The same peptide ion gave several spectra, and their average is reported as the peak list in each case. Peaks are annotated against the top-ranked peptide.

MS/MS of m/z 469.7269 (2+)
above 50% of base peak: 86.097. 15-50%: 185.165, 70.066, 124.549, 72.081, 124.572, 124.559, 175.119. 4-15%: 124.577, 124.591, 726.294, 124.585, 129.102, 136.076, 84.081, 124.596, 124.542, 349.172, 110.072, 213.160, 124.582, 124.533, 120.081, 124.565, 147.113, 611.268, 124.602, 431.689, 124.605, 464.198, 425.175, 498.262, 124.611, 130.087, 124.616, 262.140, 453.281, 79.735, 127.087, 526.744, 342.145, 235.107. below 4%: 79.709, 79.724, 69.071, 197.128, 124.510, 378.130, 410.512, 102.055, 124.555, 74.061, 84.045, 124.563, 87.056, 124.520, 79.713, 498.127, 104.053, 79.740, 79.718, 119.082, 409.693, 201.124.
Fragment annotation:
86.10: Imm-L/I
185.17: a2
72.08: Imm-V
726.29: y6
129.10: y1-H2O
84.08: Imm-K-NH3
349.17: y3
213.16: b2
120.08: Imm-F
147.11: y1
611.27: y5
464.20: y4
130.09: y1-NH3
262.14: y2
378.13: int DFD
Peptide: IVDFDSDK
ID confidence: almost certain, 99%
Other possibilities: -
PTMs: none | Molecular formula: C41H63N9O16 | Monoisotopic mass: 937.4393 Da | Cleavages seen: 6 of 7 | Source protein: Protein TraC (traC, P18004)

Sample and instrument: Biological source: Escherichia coli. Dissociation method: HCD.